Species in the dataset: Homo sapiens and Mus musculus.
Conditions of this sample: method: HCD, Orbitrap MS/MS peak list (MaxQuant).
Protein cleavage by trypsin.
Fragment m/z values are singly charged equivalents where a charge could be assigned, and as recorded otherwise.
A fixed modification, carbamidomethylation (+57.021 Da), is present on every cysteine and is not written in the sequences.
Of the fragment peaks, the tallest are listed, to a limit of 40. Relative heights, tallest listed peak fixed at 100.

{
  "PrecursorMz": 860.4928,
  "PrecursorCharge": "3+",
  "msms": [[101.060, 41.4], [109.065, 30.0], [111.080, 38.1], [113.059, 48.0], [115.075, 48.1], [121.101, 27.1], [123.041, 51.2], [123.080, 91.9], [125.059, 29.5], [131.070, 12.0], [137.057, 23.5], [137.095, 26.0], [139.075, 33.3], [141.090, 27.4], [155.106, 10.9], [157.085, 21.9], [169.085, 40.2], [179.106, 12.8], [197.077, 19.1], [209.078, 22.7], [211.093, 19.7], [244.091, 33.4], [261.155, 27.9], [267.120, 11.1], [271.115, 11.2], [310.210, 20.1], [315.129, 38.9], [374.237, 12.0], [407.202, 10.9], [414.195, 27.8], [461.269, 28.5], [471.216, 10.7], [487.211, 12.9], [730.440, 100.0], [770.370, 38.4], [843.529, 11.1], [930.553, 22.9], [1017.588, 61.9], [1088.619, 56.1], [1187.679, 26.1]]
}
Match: DQAVENILLSPLVVASSLGLVSLGGK
Estimated probability: 99%
Molecular formula: C115H199N29O37 | Calculated mass: 2578.4582 Da | Precursor error: -0.6 ppm | Explained intensity: 42% | Bond coverage: 13 of 25 | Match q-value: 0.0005 | Species: Mus musculus | Observed mass: 2578.457 Da | Residues the ladder does not order: D1-Q2, E5-I7, L8-V13, G19-V21, G24-K26
Peak annotations: y3 (261.16), y4 (374.24), y5 (461.27), y8 (730.44), y9 (843.53), y10 (930.55), y11 (1017.59), y12 (1088.62), y13 (1187.68), b2 (244.09), b3 (315.13), b4 (414.20), b7 (770.37), y4-NH3++ (179.11), PLV internal (310.21)